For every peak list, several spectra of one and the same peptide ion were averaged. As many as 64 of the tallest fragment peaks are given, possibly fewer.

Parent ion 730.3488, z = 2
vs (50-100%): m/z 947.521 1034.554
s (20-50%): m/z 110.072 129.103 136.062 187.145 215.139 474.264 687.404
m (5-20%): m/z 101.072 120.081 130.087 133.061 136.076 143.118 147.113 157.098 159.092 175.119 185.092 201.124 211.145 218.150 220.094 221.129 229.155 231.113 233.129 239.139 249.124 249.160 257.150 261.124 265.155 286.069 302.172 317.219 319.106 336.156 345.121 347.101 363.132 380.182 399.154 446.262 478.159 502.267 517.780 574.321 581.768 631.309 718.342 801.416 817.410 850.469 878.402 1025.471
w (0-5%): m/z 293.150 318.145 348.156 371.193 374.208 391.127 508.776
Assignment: MT[Phospho]LSPYLQEVAK
Reliability: likely
Other contenders: MTLS[Phospho]PYLQEVAK - unlikely
The doubt is over which residue is modified.
Protein: Peptide chain release factor RF3 (prfC, P0A7I4)
Location: 1-12
Protein's organism: Escherichia coli
Assigned peaks (top candidate): 101.072 imm Q; 129.103 y(1)-18; 130.087 y(1)-17; 136.076 imm Y; 147.113 y(1); 157.098 int SP-28; 185.092 int SP; 201.124 y(2)-17; 218.150 y(2); 233.129 int PY-28; 261.124 int PY; 317.219 y(3); 348.156 int SPY; 371.193 int LQE; 374.208 int PYL; 446.262 y(4); 474.264 y(8)^2; 502.267 int PYLQ; 508.776 y(9)-18^2; 517.780 y(9)^2; 574.321 y(5); 631.309 int PYLQE; 687.404 y(6); 850.469 y(7); 947.521 y(8); 1034.554 y(9)

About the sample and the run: The sample was prepared from Escherichia coli. Which fragmentation method? HCD.